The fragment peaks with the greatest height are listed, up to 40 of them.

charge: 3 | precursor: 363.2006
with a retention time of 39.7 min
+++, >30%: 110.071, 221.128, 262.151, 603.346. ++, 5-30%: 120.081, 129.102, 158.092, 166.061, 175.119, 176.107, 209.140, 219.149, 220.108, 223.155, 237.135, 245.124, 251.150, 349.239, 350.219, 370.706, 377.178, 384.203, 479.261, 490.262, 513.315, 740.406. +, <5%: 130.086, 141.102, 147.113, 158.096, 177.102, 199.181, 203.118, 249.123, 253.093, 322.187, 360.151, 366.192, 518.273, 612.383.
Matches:
1) TFVHLIDSR - 0.99
Formula: C49H78N14O14 | Theoretical neutral mass: 1086.5822 Da | Share of listed intensity explained: 81% | Bonds covered: 7 of 8 | Protein's organism: Sulfurospirillum multivorans | Observed mass: 1086.580 Da | Residues the ladder does not order: T1-F2
Peak assignments:
262.151,y2
603.346,y5
110.071,imm(H)
221.128,a2
120.081,imm(F)
370.706,y6^2+
237.135,int VH
490.262,y4
251.150,int HL
223.155,int HL-CO
740.406,y6
377.178,y3
384.203,int FVH
175.119,y1
479.261,int HLID
209.140,int VH-CO
245.124,y2-NH3
350.219,int VHL
158.092,y1-NH3
360.151,y3-NH3
249.123,b2

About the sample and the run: The study covers Sulfurospirillum multivorans and Sulfurospirillum cavolei NBRC 109482. The sample: material: cells; extract: crude extract, short SDS gel cleanup. Peptides were generated by digestion with trypsin. Fragmentation was carried out by HCD, with Orbitrap Fusion as the instrument.